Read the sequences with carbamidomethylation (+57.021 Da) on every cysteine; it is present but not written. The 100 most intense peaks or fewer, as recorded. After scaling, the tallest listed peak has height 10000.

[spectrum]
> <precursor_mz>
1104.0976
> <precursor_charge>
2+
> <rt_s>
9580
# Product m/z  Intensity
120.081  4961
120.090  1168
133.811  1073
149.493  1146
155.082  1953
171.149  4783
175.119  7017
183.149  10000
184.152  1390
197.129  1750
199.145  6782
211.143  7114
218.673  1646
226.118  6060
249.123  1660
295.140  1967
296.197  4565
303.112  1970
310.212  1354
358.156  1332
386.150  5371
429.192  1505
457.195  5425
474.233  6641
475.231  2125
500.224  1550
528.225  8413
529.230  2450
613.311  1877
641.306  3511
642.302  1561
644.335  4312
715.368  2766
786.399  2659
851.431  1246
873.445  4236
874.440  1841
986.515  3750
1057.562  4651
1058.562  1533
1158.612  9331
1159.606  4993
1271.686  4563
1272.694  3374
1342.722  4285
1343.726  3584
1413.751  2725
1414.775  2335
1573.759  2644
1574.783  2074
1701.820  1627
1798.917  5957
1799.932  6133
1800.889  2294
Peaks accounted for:
175.119  y1 +R
474.233  y4 +PSD
644.335  y6 +GL
715.368  y7 +A
786.399  y8 +A
873.445  y9 +S
986.515  y10 +L
1057.562  y11 +A
1158.612  y12 +T
1271.686  y13 +I
1342.722  y14 +A
1413.751  y15 +A
851.431  y18++ +GAC
1798.917  y19 +P
199.145  b2 +VV
296.197  b3 +P
457.195  y4-NH3
171.149  a2
155.082  int(PG)
183.149  int(PL-CO)
197.129  int(VP)
211.143  int(PL)
226.118  int(PGA)
303.112  int(ACA)
310.212  int(VPL)
386.150  int(PGAC)
528.225  int(PGACAA)
184.152  int(PL-CO) iso1
529.230  int(PGACAA) iso1
1058.562  y11 iso1
1159.606  y12 iso1
1272.694  y13 iso1
1343.726  y14 iso1
1799.932  y19 iso1
Peptide call: VVPLPGACAAITALSAAGLPSDR
Confidence: firm
Modifications: only the fixed ones | Monoisotopic mass: 2206.1780 Da | Bond coverage: 16 of 22 | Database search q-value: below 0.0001 | Protein: Ribosomal RNA small subunit methyltransferase I (rsmI, B4EXP3) | Residues: 116-138

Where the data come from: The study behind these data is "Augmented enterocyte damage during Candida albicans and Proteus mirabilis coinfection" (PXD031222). The study covers Candida albicans and Proteus mirabilis HI4320. The sample: strain: HI4320; medium: KBM cell culture medium; treatment: none (unconditioned medium); time: 5 h. Peptides were generated by digestion with trypsin. Measured on Q Exactive HF.